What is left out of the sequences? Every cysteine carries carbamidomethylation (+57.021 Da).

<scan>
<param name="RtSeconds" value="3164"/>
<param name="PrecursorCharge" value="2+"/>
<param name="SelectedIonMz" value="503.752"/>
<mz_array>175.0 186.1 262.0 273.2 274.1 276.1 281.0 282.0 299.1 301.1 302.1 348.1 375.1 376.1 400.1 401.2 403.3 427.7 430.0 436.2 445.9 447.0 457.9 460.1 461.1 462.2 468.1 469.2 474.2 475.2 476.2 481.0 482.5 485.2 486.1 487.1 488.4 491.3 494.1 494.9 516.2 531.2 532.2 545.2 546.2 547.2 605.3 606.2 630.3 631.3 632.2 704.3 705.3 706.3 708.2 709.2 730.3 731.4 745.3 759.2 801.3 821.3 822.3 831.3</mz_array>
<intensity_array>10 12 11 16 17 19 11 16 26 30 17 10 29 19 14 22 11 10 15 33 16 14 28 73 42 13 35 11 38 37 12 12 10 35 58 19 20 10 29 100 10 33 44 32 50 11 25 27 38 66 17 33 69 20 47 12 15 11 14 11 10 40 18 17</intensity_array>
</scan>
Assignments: y1 +R at 175.0, y2 +S at 262.0, y3 +L at 375.1, y5 +DW[+31.9898] at 708.2, y6 +I at 821.3, b2 +NA at 186.1, b3 +I at 299.1, b6 +DW[+31.9898]L at 745.3, b3-18 at 281.0, b3-17 at 282.0, p-18^2+ at 494.9, y5 iso1 at 709.2, y6 iso1 at 822.3
Match: NAIDW[+31.9898]LSR
Certainty: 85%
Close rivals: something unlisted (confidence 15%)
Modified residues: dioxidation on W5 | Calculated mass: 1005.4880 Da | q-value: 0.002 | From protein: Quinone reductase (chrR, P0AGE7) | Residues: 93-100 | Species: Escherichia coli | Precursor neutral mass: 1005.489 Da

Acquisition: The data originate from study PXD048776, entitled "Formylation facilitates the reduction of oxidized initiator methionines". The specimen is from Escherichia coli. Sample details: method: C18 nanoLC, Orbitrap Fusion Lumos, positive mode, DDA CID. Digestion protease: trypsin. The technique used to fragment the peptides was CID. Fragments were measured at unit resolution, so match them within 0.5 m/z.